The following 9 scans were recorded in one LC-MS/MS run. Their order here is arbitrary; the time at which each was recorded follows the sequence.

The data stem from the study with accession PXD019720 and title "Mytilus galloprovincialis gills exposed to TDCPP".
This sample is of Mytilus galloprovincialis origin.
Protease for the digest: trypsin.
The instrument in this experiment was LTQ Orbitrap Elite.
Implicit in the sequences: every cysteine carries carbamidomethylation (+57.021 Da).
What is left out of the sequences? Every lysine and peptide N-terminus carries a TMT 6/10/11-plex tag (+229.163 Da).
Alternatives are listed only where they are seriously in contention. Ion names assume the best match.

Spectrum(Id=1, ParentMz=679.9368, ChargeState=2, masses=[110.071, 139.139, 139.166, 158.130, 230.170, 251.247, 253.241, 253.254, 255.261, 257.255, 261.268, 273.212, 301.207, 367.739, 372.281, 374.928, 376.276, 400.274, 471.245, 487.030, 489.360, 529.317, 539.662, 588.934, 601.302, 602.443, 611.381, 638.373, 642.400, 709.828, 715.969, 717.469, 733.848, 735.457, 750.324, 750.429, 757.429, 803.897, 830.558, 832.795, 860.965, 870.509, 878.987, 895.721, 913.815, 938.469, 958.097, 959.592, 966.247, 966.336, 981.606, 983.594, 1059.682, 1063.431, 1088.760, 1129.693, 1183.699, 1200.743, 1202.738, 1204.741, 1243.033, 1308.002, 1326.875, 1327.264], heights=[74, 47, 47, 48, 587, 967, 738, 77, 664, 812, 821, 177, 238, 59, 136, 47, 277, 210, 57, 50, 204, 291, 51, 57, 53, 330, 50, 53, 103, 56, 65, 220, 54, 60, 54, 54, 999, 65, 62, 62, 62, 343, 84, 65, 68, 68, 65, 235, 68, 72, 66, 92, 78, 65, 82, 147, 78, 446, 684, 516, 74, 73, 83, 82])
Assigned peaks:
- cleaved tag, 230.170
- a(1), 273.212
- b(1), 301.207
- a(2), 372.281
- y(1), 376.276
- b(2), 400.274
- internal ELDI, 471.245
- y(2), 489.360
- b(3), 529.317
- y(3), 602.443
- b(4), 642.400
- y(4), 717.469
- b(5), 757.429
- y(5), 830.558
- b(6), 870.509
- y(6), 959.592
- b(7), 983.594
Matches:
#1 AVELDILK (0.99)
Eluted at 149.8 min

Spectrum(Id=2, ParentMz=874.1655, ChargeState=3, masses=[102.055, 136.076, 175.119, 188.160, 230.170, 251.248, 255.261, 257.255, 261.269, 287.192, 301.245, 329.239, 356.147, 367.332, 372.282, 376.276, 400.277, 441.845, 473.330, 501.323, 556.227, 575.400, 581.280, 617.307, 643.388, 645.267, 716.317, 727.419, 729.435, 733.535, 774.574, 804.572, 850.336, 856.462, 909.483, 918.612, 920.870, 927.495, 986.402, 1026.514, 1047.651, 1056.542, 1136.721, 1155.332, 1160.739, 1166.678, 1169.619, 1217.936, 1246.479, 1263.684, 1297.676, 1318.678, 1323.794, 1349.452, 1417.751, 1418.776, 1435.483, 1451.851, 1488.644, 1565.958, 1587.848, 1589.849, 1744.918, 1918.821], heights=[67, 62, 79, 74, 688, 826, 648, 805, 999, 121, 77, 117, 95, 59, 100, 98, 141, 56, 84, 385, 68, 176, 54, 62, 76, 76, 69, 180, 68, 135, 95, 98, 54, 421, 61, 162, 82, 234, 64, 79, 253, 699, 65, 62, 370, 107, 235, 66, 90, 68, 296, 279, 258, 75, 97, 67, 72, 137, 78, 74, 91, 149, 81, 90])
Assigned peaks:
- Imm-E, 102.055
- Imm-Y, 136.076
- cleaved tag, 230.170
- b(1), 287.192
- internal PEE, 356.147
- a(2), 372.282
- y(1), 376.276
- b(2), 400.277
- a(3), 473.330
- b(3), 501.323
- internal PEEAE, 556.227
- b(5), 727.419
- y(2), 733.535
- y(3), 804.572
- b(6), 856.462
- b(7)-18, 909.483
- y(4), 918.612
- b(7), 927.495
- y(5), 1047.651
- b(8), 1056.542
- y(6), 1160.739
- b(9), 1169.619
- b(10), 1297.676
- y(7), 1323.794
- y(8), 1451.851
Matches:
#1 GLTPEEAELQYLENAKK (0.99)
Eluted at 151.2 min

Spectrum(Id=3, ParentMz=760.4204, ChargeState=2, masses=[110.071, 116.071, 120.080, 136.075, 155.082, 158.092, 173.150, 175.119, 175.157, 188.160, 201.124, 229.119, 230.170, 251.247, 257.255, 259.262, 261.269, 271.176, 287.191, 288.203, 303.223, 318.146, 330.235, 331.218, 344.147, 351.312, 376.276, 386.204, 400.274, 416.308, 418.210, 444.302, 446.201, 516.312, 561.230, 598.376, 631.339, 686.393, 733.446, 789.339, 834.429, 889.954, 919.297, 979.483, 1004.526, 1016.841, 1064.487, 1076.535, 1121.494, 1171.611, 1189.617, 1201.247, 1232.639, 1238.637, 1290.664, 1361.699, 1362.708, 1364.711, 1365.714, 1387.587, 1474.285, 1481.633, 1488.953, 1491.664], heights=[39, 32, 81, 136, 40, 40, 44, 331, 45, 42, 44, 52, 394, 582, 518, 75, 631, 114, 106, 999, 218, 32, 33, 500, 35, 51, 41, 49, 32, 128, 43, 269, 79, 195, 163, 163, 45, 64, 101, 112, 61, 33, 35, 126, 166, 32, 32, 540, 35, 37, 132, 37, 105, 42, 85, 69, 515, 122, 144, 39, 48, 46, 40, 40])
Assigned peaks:
- Imm-Y, 136.075
- internal PG, 155.082
- y(1)-17, 158.092
- y(1), 175.119
- internal DI-28, 201.124
- internal DI, 229.119
- cleaved tag, 230.170
- y(2)-17, 271.176
- y(2), 288.203
- a(1), 303.223
- internal PGY, 318.146
- b(1), 331.218
- internal DID, 344.147
- y(3)-17, 386.204
- a(2), 416.308
- b(2), 444.302
- internal PGYQ, 446.201
- y(4), 516.312
- internal PGYQD, 561.230
- b(4), 598.376
- y(5), 631.339
- y(8), 979.483
- b(7), 1004.526
- y(9), 1076.535
- y(10)-18, 1171.611
- y(10), 1189.617
- b(9), 1232.639
Matches:
#1 TLPGYQDIDLR (0.99)
Eluted at 133.6 min

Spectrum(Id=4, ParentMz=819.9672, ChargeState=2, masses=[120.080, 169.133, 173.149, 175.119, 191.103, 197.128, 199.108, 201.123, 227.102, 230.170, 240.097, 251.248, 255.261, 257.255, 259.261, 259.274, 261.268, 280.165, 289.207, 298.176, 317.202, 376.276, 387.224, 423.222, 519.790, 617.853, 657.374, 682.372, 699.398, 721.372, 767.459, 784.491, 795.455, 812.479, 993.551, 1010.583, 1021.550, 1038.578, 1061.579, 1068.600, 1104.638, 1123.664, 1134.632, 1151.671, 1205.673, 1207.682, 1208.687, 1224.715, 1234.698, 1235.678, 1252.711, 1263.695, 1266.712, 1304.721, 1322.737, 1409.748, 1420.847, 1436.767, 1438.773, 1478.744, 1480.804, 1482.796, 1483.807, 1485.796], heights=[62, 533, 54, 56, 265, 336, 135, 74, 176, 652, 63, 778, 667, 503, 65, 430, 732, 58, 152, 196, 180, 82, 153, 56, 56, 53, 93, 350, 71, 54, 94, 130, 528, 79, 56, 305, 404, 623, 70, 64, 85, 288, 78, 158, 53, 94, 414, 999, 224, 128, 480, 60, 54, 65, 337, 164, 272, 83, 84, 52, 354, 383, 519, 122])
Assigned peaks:
- y(2), 191.103
- cleaved tag, 230.170
- internal TPV-18, 280.165
- a(1), 289.207
- internal TPV, 298.176
- b(1), 317.202
- y(4), 387.224
- b(7)^2, 519.790
- b(9)-18^2, 617.853
- b(4)-17, 682.372
- b(4), 699.398
- a(5), 784.491
- b(5)-17, 795.455
- b(5), 812.479
- a(7), 1010.583
- b(7)-17, 1021.550
- b(7), 1038.578
- a(8), 1123.664
- b(8)-17, 1134.632
- b(8), 1151.671
- y(11)-18, 1207.682
- a(9), 1224.715
- b(9)-18, 1234.698
- b(9)-17, 1235.678
- b(9), 1252.711
- y(12)-18, 1304.721
- y(12), 1322.737
Matches:
#1 SPERLPEITPVTA (0.99)
Eluted at 122.8 min

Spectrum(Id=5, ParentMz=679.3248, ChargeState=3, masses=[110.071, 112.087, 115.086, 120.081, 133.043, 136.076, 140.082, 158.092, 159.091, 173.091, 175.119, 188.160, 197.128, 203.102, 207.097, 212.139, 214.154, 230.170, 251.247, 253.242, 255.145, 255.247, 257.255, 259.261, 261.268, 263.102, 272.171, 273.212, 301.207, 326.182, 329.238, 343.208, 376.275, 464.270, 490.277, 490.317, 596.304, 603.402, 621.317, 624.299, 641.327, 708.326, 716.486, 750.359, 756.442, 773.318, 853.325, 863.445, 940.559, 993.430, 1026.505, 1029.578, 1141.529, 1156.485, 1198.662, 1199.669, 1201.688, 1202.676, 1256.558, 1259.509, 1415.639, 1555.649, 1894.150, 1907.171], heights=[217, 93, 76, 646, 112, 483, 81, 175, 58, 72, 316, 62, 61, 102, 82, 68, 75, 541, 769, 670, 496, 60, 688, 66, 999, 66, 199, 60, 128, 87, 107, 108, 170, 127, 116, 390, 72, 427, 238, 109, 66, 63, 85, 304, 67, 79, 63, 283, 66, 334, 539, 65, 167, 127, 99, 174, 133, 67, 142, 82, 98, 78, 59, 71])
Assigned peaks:
- Imm-R-17, 112.087
- Imm-F, 120.081
- Imm-C(cam), 133.043
- Imm-Y, 136.076
- y(1)-17, 158.092
- y(1), 175.119
- cleaved tag, 230.170
- y(2)-17, 255.145
- y(2), 272.171
- a(1), 273.212
- b(1), 301.207
- y(3)-17, 326.182
- y(3), 343.208
- b(2), 464.270
- y(4), 490.277
- a(3), 596.304
- y(5), 621.317
- b(3), 624.299
- b(9)^2, 708.326
- y(6), 750.359
- y(7), 863.445
- b(6)-17, 993.430
- y(8), 1026.505
- y(9), 1141.529
- b(7)-17, 1156.485
- y(10), 1256.558
- b(9), 1415.639
Matches:
#1 AYCRDDYLEMFAPR (0.99)
Eluted at 143.3 min

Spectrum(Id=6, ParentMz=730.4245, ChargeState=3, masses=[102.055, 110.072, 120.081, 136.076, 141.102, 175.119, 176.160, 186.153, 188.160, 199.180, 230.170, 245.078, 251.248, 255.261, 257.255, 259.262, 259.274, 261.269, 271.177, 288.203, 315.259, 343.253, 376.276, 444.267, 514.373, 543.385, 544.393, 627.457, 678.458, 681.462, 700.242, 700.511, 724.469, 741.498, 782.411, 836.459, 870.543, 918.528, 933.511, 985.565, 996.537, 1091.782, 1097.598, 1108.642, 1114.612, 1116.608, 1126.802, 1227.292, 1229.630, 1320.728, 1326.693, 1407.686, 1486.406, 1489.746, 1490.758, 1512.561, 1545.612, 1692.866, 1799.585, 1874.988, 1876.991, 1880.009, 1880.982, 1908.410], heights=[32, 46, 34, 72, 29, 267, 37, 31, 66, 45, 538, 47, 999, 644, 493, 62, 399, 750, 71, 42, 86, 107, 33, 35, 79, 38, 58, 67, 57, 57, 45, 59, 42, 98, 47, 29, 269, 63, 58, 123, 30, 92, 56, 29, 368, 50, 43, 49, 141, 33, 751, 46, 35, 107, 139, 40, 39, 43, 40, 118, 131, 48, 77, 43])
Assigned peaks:
- Imm-E, 102.055
- Imm-Y, 136.076
- y(1), 175.119
- cleaved tag, 230.170
- y(2)-17, 271.177
- y(2), 288.203
- a(1), 315.259
- b(1), 343.253
- y(4), 514.373
- y(5), 627.457
- internal PDEDEN, 700.242
- b(2), 700.511
- y(6)-17, 724.469
- y(6), 741.498
- y(7), 870.543
- y(8), 985.565
- y(9)-17, 1097.598
- y(9), 1114.612
- y(10), 1229.630
- y(11), 1326.693
- y(12), 1489.746
- y(12)+i, 1490.758
Matches:
#1 LKYPDEDENILLLR (0.99)
Eluted at 151.8 min

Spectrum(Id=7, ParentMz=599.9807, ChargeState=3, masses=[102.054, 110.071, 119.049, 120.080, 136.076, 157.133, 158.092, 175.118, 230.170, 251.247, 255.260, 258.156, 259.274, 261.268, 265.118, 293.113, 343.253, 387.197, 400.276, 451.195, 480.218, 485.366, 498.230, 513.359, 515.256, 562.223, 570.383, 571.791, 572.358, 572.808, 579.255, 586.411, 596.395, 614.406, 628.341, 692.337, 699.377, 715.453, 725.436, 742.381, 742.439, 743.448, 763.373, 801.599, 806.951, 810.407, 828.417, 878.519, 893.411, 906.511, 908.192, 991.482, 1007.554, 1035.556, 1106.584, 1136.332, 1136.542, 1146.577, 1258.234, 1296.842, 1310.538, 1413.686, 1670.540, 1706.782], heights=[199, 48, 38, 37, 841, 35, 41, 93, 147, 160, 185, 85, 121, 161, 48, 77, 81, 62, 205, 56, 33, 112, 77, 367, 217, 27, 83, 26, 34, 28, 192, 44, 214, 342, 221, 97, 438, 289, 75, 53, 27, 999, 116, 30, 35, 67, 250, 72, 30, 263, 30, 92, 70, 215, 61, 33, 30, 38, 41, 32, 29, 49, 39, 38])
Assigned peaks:
- Imm-E, 102.054
- Imm-Y, 136.076
- y(1)-17, 158.092
- y(1), 175.118
- cleaved tag, 230.170
- y(2)-64, 258.156
- internal EY-28, 265.118
- internal EY, 293.113
- b(1), 343.253
- y(3)-64, 387.197
- b(2), 400.276
- y(3), 451.195
- a(3), 485.366
- b(3), 513.359
- y(4)-64, 515.256
- y(4)-17, 562.223
- y(4), 579.255
- a(4), 586.411
- b(4)-18, 596.395
- b(4), 614.406
- y(5)-64, 628.341
- y(5), 692.337
- y(6)-64, 699.377
- a(5), 715.453
- b(5)-18, 725.436
- b(5), 743.448
- y(6), 763.373
- y(7)-64, 828.417
- a(6), 878.519
- b(6), 906.511
- y(8)-64, 991.482
- a(7), 1007.554
- b(7), 1035.556
- b(8), 1106.584
Matches:
#1 LGLTEYEAIQEM[Oxidation]R (0.99)
Eluted at 134.1 min

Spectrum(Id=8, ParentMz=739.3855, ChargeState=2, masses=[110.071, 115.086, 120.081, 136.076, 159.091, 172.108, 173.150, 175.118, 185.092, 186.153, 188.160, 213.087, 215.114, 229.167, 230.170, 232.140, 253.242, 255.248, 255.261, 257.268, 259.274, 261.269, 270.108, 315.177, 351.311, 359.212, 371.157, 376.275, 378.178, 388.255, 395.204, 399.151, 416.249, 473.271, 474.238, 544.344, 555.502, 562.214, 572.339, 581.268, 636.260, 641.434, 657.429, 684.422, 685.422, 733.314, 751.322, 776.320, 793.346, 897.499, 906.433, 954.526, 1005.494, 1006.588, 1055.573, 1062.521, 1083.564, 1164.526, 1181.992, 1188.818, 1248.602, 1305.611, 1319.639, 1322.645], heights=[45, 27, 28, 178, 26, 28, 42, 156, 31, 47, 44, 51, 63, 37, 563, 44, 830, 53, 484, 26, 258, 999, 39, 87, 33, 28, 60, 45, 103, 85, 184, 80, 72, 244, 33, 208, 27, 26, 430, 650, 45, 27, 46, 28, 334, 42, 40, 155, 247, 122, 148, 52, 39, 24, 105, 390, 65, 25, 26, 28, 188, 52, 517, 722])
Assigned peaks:
- Imm-Y, 136.076
- Imm-W, 159.091
- y(1), 175.118
- internal PD-28, 185.092
- internal PD, 213.087
- y(2)-17, 215.114
- cleaved tag, 230.170
- y(2), 232.140
- internal PDG, 270.108
- y(3)-17, 378.178
- a(1), 388.255
- y(3), 395.204
- internal PDGE, 399.151
- b(1), 416.249
- b(2), 473.271
- a(3), 544.344
- internal PDGEY, 562.214
- b(3), 572.339
- y(5), 581.268
- a(4), 657.429
- b(4), 685.422
- y(7)-17, 776.320
- y(7), 793.346
- b(6), 897.499
- y(8), 906.433
- b(7), 954.526
- y(9), 1005.494
- a(8), 1055.573
- y(10), 1062.521
- b(8), 1083.564
Matches:
#1 WGVLPDGEYGR (0.99)
Eluted at 138.0 min

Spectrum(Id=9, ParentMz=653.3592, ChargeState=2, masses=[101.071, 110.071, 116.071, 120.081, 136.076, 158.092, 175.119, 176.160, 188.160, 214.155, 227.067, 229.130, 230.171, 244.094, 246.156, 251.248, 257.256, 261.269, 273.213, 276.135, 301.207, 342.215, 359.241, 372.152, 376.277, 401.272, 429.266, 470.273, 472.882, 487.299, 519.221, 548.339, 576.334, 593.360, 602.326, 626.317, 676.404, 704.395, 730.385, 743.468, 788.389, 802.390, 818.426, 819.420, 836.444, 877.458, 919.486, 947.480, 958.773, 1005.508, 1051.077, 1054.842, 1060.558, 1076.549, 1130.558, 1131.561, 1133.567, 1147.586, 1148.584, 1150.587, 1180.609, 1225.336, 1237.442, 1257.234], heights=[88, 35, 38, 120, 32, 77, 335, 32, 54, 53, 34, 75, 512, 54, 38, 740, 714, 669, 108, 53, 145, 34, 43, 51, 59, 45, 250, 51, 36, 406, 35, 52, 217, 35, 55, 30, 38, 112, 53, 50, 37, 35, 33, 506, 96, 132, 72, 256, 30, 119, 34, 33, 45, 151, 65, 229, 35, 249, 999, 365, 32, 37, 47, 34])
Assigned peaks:
- Imm-Q, 101.071
- Imm-F, 120.081
- y(1)-17, 158.092
- y(1), 175.119
- y(2)-17, 229.130
- cleaved tag, 230.171
- y(2), 246.156
- a(1), 273.213
- b(1), 301.207
- y(3)-17, 342.215
- y(3), 359.241
- internal QDQ, 372.152
- a(2), 401.272
- b(2), 429.266
- y(4)-17, 470.273
- y(4), 487.299
- internal QFQD, 519.221
- a(3), 548.339
- b(3), 576.334
- y(5), 602.326
- b(4), 704.395
- y(6), 730.385
- b(5)-17, 802.390
- b(5), 819.420
- y(7), 877.458
- a(6), 919.486
- b(6), 947.480
- y(8), 1005.508
- b(7), 1060.558
Matches:
#1 AQFQDQLAR (0.99)
Eluted at 81.8 min